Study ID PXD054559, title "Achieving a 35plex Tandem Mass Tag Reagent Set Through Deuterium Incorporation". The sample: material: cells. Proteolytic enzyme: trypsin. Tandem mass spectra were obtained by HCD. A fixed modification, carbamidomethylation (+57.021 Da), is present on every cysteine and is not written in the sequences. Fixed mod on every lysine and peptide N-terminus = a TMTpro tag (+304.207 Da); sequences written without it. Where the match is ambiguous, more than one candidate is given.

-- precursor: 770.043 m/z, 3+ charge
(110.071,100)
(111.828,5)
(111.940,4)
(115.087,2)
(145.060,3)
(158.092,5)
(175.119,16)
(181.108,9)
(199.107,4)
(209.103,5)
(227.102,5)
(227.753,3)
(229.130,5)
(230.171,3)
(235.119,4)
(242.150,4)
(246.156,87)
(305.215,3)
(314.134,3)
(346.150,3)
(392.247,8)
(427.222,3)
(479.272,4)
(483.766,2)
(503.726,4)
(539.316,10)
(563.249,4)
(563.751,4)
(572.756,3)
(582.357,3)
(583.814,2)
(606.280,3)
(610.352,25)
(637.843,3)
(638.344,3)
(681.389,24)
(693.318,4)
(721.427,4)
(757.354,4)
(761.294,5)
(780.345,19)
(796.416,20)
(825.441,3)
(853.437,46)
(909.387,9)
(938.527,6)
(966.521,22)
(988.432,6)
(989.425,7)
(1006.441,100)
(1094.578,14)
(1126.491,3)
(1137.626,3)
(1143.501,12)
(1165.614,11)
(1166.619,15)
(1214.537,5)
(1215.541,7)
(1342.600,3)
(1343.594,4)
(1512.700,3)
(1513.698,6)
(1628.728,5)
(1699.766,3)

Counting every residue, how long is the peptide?
Peptide length = 20 residues.

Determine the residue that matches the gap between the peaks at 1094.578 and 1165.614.
It works out to 71.036, which fits alanine (A) (residue mass 71.037).

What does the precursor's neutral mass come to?
2307.107 Da [(m/z − 1.00728) × 3].

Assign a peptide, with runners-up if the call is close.
SFAAN(+0.98)GIQAHPESSTGSDAR
Est. probability: 99%
Other candidates: nothing close

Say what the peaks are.
H immonium (110.071), int GS (145.060), y_1-17 (158.092), y_1 (175.119), int AH-28 (181.108), int PE-28 (199.107), int AH (209.103), int PE (227.102), y_2-17 (229.130), int HP (235.119), int IQ (242.150), y_2 (246.156), tag ion (305.215), int PES (314.134), b_1 (392.247), y_10^2+ (503.726), b_2 (539.316), y_11-18^2+ (563.249), y_11-18^2+ 13C (563.751), a_3 (582.357), y_6 (606.280), b_3 (610.352), b_4 (681.389), y_7 (693.318), y_8 (780.345), b_5 (796.416), a_6 (825.441), b_6 (853.437), y_9 (909.387), a_7 (938.527), b_7 (966.521), y_10-18 (988.432), y_10-17 (989.425), y_10 (1006.441), b_8 (1094.578), a_9 (1137.626), y_11 (1143.501), b_9 (1165.614), b_9 13C (1166.619), y_12 (1214.537), y_12 13C (1215.541), y_13 (1342.600), y_13 13C (1343.594), y_15 (1512.700)

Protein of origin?
Deoxynucleotidyltransferase terminal-interacting protein 2 (DNTTIP2, Q5QJE6), residues 25 to 44.

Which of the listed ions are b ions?
b1, b2, b3, b4, b5, b6, b7, b8 and b9.

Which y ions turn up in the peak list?
y1, y2, y6, y7, y8, y9, y10, y11, y12, y13 and y15.

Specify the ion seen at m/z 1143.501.
m/z 1143.501, ion y_11, the last 11 residues (HPESSTGSDAR), charge 1+.